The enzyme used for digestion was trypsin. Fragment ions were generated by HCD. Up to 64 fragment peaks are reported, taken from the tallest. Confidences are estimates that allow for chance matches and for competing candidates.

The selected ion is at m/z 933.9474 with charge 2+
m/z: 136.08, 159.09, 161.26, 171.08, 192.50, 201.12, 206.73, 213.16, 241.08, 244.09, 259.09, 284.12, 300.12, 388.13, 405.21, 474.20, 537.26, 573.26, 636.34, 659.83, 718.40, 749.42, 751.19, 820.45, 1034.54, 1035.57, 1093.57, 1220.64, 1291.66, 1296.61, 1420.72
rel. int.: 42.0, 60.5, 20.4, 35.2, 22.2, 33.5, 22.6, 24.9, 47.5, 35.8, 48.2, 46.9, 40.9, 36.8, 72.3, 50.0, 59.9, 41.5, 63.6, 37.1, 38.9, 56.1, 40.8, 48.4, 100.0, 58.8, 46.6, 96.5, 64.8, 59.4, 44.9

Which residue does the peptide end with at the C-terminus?
Lysine [K].

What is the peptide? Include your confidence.
TSEEEAWVDAIVDQFK, 99%

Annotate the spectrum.
W immonium at 159.09 | b2-H2O at 171.08 | internal IV at 213.16 | internal EE-H2O at 241.08 | internal DQ at 244.09 | internal EE at 259.09 | b3-H2O at 300.12 | internal EEE at 388.13 | y3-NH3 at 405.21 | y4 at 537.26 | y5 at 636.34 | y6 at 749.42 | y7 at 820.45 | y9 at 1034.54 | y10 at 1220.64 | y11 at 1291.66 | y12 at 1420.72

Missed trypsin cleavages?
Zero.

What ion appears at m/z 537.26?
Peak m/z 537.26 -> y4: the last 4 residues (DQFK), charge 1+.

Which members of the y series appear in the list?
y4, y5, y6, y7, y9, y10, y11 and y12.

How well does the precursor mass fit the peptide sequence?
Against the calculated m/z of 933.9414, the error is +6.4 ppm.